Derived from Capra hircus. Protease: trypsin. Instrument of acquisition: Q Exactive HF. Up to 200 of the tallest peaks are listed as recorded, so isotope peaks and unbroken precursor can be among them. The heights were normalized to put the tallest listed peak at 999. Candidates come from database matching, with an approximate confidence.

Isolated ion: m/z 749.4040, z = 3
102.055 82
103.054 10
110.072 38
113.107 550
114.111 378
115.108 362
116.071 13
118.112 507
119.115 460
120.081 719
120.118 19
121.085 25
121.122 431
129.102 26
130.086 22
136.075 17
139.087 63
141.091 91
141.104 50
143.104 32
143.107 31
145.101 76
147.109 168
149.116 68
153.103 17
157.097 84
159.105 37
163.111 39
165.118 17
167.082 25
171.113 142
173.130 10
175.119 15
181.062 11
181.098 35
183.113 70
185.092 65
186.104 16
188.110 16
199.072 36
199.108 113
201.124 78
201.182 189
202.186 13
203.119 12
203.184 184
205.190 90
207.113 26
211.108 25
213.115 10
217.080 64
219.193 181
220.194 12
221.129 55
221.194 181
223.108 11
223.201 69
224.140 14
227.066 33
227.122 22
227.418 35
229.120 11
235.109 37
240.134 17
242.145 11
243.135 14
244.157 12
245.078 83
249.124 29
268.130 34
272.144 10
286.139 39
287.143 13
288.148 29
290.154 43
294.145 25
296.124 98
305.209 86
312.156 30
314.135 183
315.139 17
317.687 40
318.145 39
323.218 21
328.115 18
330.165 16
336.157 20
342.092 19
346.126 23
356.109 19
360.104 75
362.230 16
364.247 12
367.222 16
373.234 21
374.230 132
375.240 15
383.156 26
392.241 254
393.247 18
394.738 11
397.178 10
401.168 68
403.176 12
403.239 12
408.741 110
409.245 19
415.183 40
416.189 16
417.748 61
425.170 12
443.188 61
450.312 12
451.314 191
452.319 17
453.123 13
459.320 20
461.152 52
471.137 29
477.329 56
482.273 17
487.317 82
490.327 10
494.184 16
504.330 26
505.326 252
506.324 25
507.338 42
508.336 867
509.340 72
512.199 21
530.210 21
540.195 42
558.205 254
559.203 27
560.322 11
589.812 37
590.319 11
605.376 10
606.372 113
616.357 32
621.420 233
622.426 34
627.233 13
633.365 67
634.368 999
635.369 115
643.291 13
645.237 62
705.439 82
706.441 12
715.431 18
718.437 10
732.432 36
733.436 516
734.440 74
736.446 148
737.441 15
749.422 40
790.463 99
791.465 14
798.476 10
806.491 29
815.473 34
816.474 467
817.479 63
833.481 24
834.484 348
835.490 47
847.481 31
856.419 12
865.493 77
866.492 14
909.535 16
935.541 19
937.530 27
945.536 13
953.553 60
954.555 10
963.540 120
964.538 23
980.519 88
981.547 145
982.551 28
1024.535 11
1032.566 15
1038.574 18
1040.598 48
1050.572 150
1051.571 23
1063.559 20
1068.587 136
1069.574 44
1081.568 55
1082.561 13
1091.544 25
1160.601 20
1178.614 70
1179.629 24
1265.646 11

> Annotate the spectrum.
y1 +K[iTRAQ8plex] at 451.314 | y2 +G at 508.336 | y3 +I at 621.420 | y4 +D at 736.446 | y5 +E at 865.493 | y6 +D at 980.519 | y7 +T at 1081.568 | y8 +P at 1178.614 | y8++ at 589.812 | y9 +S at 1265.646 | b1 +[iTRAQ8plex]-S at 392.241 | b2 +L at 505.326 | b3 +E at 634.368 | b4 +V at 733.436 | b5 +T at 834.484 | b6 +F at 981.547 | b7 +S at 1068.587 | y2-H2O at 490.327 | y4-H2O at 718.437 | y5-H2O at 847.481 | y7-H2O at 1063.559 | y8-H2O at 1160.601 | b2-H2O at 487.317 | b3-H2O at 616.357 | b4-H2O at 715.431 | b5-H2O at 816.474 | b6-H2O at 963.540 | b7-H2O at 1050.572 | a1 at 364.247 | a2 at 477.329 | a3 at 606.372 | a4 at 705.439 | a5 at 806.491 | a6 at 953.553 | int(SP-CO) at 157.097 | int(SP-H2O) at 167.082 | int(IG) at 171.113 | int(PT-H2O) at 181.098 | int(VT-H2O) at 183.113 | int(SP) at 185.092 | int(TD-H2O) at 199.072 | int(PT) at 199.108 | int(VT) at 201.124 | int(FS-CO) at 207.113 | int(TD) at 217.080 | int(TF-CO) at 221.129 | int(FS) at 235.109 | int(TF) at 249.124 | int(SPT) at 286.139 | int(PTD-H2O) at 296.124 | int(EVT-H2O) at 312.156 | int(PTD) at 314.135 | int(EVT) at 330.165 | int(DED-H2O) at 342.092 | int(DED) at 360.104 | int(SPTD) at 401.168 | int(EDIG) at 415.183 | int(TDED) at 461.152 | int(PTDED) at 558.205 | E immonium at 102.055 | whole tag at 305.209 | reporter ion at 113.107 | reporter ion at 114.111 | reporter ion at 115.108 | reporter ion at 118.112 | reporter ion at 119.115 | reporter ion at 120.118 | reporter ion at 121.122 | int(SPT) iso1 at 287.143 | int(PTD) iso1 at 315.139 | b1 iso1 at 393.247 | int(EDIG) iso1 at 416.189 | y1 iso1 at 452.319 | y2 iso1 at 509.340 | int(PTDED) iso1 at 559.203 | y8++ iso1 at 590.319 | y3 iso1 at 622.426 | b3 iso1 at 635.369 | a4 iso1 at 706.441 | b4 iso1 at 734.440 | b5-H2O iso1 at 817.479 | b5 iso1 at 835.490 | y5 iso1 at 866.492 | a6 iso1 at 954.555 | b6-H2O iso1 at 964.538 | b6 iso1 at 982.551 | b7-H2O iso1 at 1051.571

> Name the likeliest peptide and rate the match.
[iTRAQ8plex]-SLEVTFSPTDEDIGK[iTRAQ8plex]
P(correct): 99%
Also possible: none in contention

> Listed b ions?
b1, b2, b3, b4, b5, b6 and b7.

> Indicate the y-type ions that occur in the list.
y1, y2, y3, y4, y5, y6, y7, y8 and y9.

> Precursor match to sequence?
The theoretical value, m/z 749.4052, yields a relative error of -1.7 ppm.

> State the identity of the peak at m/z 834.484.
m/z: 834.484 | Ion: b5 | Description: the first 5 residues (SLEVT), charge 1+